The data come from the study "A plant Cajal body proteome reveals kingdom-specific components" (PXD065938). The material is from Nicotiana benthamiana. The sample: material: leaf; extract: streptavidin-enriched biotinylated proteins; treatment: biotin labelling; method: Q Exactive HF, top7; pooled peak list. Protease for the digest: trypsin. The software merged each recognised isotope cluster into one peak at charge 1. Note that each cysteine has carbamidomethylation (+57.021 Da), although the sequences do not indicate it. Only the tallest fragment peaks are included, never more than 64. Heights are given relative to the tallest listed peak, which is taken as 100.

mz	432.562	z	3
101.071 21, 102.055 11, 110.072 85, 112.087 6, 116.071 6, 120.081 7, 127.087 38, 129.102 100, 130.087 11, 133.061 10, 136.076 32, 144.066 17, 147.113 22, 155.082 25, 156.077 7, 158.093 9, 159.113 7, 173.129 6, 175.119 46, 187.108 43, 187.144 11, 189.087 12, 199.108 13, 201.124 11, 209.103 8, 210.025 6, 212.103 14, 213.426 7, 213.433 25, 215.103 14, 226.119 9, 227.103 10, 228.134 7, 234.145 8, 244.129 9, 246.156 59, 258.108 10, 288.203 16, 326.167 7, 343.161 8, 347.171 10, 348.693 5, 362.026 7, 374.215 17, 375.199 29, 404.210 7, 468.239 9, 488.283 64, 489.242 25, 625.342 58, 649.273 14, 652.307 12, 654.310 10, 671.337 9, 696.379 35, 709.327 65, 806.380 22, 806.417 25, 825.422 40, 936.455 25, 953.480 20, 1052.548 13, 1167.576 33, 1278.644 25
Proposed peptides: {"KDVQEAHLEAR": "99%"}
Formula: C54H90N18O19 | Theoretical neutral mass: 1294.6630 Da | Intensity explained: 53% | Bond coverage: 10 of 10 | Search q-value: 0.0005 | Protein: Protein FLX-like 4 (LOC107794459, A0A1S4A768) | Observed mass: 1294.664 Da | Residues whose order the peaks leave open: none
Ions assigned: 110.072: immonium H, 488.283: y4, 246.156: y2, 625.342: y5, 175.119: y1, 187.108: DV-CO internal, 825.422: y7, 696.379: y6, 1167.576: y10, 375.199: y3, 936.455: y8-NH3, 101.071: immonium Q, 953.480: y8, 215.103: DV internal, 1052.548: y9, 102.055: immonium E, 258.108: QE internal, 654.310: b6-NH3, 227.103: b2-NH3, 671.337: b6, 158.093: y1-NH3, 244.129: b2, 226.119: b2-H2O, 468.239: y8-H2O^2+, 343.161: DVQ internal, 209.103: AH internal, 228.134: VQ internal, 404.210: y7-H2O^2+, 326.167: b3-NH3, 112.087: immonium R-NH3, 348.693: y6^2+